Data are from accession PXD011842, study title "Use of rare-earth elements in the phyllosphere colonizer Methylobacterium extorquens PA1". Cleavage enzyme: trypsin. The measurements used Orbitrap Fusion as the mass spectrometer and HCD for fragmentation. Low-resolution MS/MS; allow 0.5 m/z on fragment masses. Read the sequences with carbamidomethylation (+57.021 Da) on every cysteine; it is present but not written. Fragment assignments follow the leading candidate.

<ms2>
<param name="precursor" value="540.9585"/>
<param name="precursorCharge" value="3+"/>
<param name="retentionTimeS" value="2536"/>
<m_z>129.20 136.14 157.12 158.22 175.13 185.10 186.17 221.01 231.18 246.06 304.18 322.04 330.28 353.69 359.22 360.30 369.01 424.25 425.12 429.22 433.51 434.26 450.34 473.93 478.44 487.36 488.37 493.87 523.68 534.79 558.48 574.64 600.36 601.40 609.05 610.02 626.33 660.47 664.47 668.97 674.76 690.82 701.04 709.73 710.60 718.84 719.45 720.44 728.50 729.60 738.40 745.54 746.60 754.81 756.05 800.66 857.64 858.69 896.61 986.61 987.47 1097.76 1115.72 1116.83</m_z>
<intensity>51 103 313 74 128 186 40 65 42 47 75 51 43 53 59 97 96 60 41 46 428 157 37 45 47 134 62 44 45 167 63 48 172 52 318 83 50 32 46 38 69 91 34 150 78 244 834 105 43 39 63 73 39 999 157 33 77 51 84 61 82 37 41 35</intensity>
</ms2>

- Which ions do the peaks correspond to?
  175.13 = y1 +R; 246.06 = y2 +A; 359.22 = y3 +I; 487.36 = y4 +Q; 600.36 = y5 +L; 728.50 = y6 +K; 857.64 = y7 +E; 429.22 = y7^2; 986.61 = y8 +E; 493.87 = y8^2; 1115.72 = y9 +E; 558.48 = y9^2; 609.05 = y10^2 +T; 690.82 = y11^2 +Y; 718.84 = y12^2 +G; 754.81 = y13^2 +A; 185.10 = b2 +IA; 157.12 = a2 or y1-H2O; 136.14 = imm. Y; 601.40 = y5+i; 858.69 = y7+i; 1116.83 = y9+i

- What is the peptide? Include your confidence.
  IAGYTEEEKLQIAR - 99%

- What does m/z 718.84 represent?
  The signal at m/z 718.84 is annotated y12^2: the last 12 residues (GYTEEEKLQIAR), charge 2+.